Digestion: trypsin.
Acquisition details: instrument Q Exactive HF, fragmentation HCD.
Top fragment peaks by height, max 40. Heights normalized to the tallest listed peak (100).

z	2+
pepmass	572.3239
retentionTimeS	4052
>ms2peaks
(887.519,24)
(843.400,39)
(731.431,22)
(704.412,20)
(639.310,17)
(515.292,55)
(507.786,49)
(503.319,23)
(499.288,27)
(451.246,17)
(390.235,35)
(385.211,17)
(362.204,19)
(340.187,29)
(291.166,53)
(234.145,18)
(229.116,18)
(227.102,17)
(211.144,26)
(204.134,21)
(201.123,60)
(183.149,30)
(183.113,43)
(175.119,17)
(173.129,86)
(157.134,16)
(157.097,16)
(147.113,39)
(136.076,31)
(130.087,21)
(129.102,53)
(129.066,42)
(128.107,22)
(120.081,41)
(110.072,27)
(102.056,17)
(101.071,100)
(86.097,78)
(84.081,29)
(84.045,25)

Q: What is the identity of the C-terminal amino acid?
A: K = lysine.

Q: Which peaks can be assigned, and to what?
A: 147.11 y1, 204.13 y2, 291.17 y3, 390.24 y4, 503.32 y5, 731.43 y7, 887.52 y9, 129.07 b2, 129.10 y1-H2O, 130.09 y1-NH3, 499.29 y10-H2O++, 101.07 a2, 385.21 internal GVEV, 84.05 immonium E-H2O, 84.08 immonium K-NH3, 86.10 immonium L/I, 102.06 immonium E

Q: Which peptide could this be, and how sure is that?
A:
- GAQGVEVIVSGK - 0.99

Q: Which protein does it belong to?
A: Small ribosomal subunit protein uS3 (rps-3, P48152, Caenorhabditis elegans), residues 132 to 143.

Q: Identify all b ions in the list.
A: b2.

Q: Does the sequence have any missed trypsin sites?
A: Missed cleavages: none.

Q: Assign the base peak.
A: m/z 101.071 is identified as a2, representing the first 2 residues (GA), charge 1+, minus CO.